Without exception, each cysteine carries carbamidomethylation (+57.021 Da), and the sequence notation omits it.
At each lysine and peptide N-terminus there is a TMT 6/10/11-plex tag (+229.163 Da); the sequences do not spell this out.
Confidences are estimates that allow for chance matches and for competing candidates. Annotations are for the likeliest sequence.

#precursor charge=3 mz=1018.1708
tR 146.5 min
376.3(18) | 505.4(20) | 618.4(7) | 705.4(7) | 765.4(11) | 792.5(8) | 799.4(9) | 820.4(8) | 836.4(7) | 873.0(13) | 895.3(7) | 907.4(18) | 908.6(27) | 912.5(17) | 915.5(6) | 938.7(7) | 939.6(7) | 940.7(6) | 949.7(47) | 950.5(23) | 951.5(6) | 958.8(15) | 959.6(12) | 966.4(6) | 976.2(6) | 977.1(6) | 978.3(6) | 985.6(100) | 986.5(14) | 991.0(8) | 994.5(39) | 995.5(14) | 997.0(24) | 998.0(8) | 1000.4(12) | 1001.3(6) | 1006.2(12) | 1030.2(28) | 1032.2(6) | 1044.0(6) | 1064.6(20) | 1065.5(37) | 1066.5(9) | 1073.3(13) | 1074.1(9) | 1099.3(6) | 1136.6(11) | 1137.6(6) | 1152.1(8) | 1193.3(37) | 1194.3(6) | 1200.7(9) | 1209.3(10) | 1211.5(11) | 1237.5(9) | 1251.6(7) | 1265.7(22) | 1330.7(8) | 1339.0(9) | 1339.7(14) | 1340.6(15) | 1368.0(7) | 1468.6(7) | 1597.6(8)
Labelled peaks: 376.3 is y1 +K; 505.4 is y2 +E; 618.4 is y3 +L; 705.4 is y4 +S; 820.4 is y5 +S(+27.99); 907.4 is y6 +S; 994.5 is y7 +S; 1065.5 is y8 +A; 1136.6 is y9 +A; 1237.5 is y10 +T; 765.4 is b4; 836.4 is b5 +A; 949.7 is b6 +L; 1064.6 is b7 +D; 1211.5 is b8 +F; 1340.6 is b9 +E; 1468.6 is b10 +Q; 799.4 is b11^2 +E; 873.0 is b12^2 +M(+15.99); 908.6 is b13^2 +A; 1030.2 is b16^2 +TAA; 1073.3 is b17^2 +S; 1339.0 is b22^2; 912.5 is y15-18^2; 985.6 is b15-18^2; 1209.3 is b20-18^2; 1265.7 is b21-18^2; 950.5 is b6 13C; 995.5 is y7 13C; 1066.5 is y8 13C; 1137.6 is y9 13C
Proposed peptides: {"LCYVALDFEQEM(+15.99)ATAASSS(+27.99)SLEK": 0.45, "LCYVALDFEQEM(+15.99)ATAASS(+27.99)SSLEK": 0.40, "LCYVALDFEQEM(+15.99)ATAASSSS(+27.99)LEK": 0.05}
Observed mass: 3051.491 Da

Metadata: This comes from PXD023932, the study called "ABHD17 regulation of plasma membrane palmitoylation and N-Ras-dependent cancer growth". organism=Homo sapiens. Sample conditions: strain: OCI-AML3; material: cells. Proteins were subjected to digestion with trypsin. Fragmented using CID. The fragment scans are low resolution (about ±0.5 m/z).